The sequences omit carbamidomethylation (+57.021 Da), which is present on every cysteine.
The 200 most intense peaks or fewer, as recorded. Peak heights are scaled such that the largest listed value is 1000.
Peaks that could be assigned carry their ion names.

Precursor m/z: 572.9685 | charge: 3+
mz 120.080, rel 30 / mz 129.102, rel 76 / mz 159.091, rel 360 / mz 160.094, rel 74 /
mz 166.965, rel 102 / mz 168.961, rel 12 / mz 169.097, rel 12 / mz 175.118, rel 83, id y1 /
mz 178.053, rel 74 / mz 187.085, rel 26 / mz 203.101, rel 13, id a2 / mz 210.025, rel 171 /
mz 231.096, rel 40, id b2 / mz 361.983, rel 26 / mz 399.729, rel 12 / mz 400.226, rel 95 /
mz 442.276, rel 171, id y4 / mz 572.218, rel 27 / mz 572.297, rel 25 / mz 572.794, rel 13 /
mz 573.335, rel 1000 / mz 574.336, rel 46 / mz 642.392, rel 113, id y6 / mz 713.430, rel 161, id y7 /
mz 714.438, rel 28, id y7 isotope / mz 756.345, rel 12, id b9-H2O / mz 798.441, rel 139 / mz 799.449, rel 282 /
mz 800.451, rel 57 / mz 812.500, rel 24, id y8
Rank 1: TETVGAGASMVASLPAVR (0.90)
Modifications: none
Elemental formula: C72H125N21O25S
Calculated monoisotopic mass: 1715.8876 Da
Error: -2.3 ppm
Matched intensity: 20%
Cleavages seen: 6 of 17
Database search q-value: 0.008
Protein match: Cytidylate kinase (cmk, Q88M04)
Protein positions: 95-112
Measured neutral mass: 1715.884 Da
Residues the ladder does not order: T1-E2, T3-M10, S13-L14, P15-V17

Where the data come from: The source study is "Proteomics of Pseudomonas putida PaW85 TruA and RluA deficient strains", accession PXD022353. Sample: Pseudomonas putida KT2440. Sample conditions: strain: PaW85 (KT2440 isogenic); material: whole cells; genotype: truA deletion; medium: M9 glucose + casamino acids; time: mid-log phase. Protease: trypsin. The peptides were measured on LTQ Orbitrap XL.